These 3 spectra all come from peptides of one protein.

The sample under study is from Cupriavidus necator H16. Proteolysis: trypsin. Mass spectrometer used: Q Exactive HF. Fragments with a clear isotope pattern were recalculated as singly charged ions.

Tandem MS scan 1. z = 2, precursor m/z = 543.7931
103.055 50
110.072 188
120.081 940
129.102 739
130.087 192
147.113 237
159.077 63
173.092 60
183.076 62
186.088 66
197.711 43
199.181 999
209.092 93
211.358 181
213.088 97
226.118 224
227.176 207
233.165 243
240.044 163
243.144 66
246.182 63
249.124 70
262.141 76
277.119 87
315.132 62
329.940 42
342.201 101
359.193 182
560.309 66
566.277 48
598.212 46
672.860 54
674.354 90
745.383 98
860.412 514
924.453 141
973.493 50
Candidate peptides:
* LLDANGQEVK (confidence 0.99)
Interpreted peaks: 147.113 y1, 246.182 y2, 560.309 y5, 674.354 y6, 745.383 y7, 860.412 y8, 973.493 y9, 227.176 b2, 342.201 b3, 129.102 y1-H2O, 130.087 y1-NH3, 199.181 a2, 315.132 internal-GQE

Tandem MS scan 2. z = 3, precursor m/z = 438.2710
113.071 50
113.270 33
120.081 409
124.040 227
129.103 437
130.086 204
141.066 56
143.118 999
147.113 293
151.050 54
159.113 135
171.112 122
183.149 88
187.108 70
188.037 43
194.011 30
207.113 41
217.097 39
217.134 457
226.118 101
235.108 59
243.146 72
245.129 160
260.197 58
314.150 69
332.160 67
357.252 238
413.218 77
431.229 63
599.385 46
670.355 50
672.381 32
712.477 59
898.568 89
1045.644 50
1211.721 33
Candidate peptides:
* GLPFSVLNKPLK (confidence 0.99)
Interpreted peaks: 147.113 y1, 260.197 y2, 357.252 y3, 599.385 y5, 712.477 y6, 898.568 y8, 1045.644 y9, 171.112 b2, 129.103 y1-H2O, 130.086 y1-NH3, 143.118 a2, 159.113 internal-SV-CO, 187.108 internal-SV, 207.113 internal-FS-CO, 217.097 internal-FS-H2O, 217.134 internal-PF-CO, 235.108 internal-FS, 243.146 internal-NK, 245.129 internal-PF, 314.150 internal-PFS-H2O, 332.160 internal-PFS, 431.229 internal-PFSV, 120.081 immonium F

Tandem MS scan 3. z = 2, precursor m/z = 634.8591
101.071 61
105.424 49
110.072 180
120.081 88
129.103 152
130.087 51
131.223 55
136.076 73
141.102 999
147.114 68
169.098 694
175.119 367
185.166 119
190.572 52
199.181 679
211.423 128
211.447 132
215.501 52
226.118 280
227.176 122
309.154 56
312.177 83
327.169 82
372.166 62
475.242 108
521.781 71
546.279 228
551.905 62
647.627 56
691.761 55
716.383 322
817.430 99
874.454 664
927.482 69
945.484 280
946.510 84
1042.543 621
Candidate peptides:
* LIPAGTGLAYHR (confidence 0.99)
Interpreted peaks: 175.119 y1, 312.177 y2, 475.242 y3, 546.279 y4, 716.383 y6, 817.430 y7, 874.454 y8, 945.484 y9, 1042.543 y10, 521.781 y10^2, 227.176 b2, 927.482 y9-H2O, 199.181 a2, 141.102 internal-PA-CO, 169.098 internal-PA, 226.118 internal-PAG, 327.169 internal-PAGT, 372.166 internal-AYH, 110.072 immonium H, 136.076 immonium Y

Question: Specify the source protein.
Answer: DNA-directed RNA polymerase subunit beta' (rpoC, Q0K607).

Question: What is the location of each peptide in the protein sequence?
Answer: GLPFSVLNKPLK (592-603), LLDANGQEVK (1087-1096), LIPAGTGLAYHR (1362-1373).

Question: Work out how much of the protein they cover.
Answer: 2% coverage, from 34 of 1415 residues.